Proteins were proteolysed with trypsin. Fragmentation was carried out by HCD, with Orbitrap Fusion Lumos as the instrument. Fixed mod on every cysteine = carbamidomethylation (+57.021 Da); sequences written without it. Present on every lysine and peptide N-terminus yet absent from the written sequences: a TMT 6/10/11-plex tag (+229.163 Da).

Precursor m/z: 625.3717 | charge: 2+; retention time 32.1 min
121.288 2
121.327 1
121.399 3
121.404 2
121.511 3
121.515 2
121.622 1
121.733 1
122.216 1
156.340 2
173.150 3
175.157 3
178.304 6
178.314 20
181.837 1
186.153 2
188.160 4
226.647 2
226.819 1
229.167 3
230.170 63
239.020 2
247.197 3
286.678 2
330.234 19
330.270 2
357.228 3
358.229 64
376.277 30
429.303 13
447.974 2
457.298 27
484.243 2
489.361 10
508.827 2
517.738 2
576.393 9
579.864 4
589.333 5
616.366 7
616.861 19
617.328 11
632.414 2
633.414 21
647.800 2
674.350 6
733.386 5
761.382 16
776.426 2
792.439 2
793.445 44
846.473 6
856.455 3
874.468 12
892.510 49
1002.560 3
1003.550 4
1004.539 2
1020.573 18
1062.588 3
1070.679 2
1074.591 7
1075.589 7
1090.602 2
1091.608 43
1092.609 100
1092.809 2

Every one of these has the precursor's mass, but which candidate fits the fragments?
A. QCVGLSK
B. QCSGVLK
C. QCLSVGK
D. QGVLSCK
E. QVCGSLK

The answer is E. b and y ions that find a matching peak: 8 for A, 6 for B, 4 for C, 4 for D and 12 for E.

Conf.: 0.99
Peak assignments: 230.170 cleaved tag, 330.234 a1, 358.229 b1, 376.277 y1, 429.303 a2, 457.298 b2, 489.361 y2, 576.393 y3, 589.333 a3, 616.366 parent-H2O 2+, 616.861 parent-NH3 2+, 617.328 b3, 633.414 y4, 674.350 b4, 733.386 a5, 761.382 b5, 776.426 y5-NH3, 793.445 y5, 846.473 a6, 856.455 b6-H2O, 874.468 b6, 892.510 y6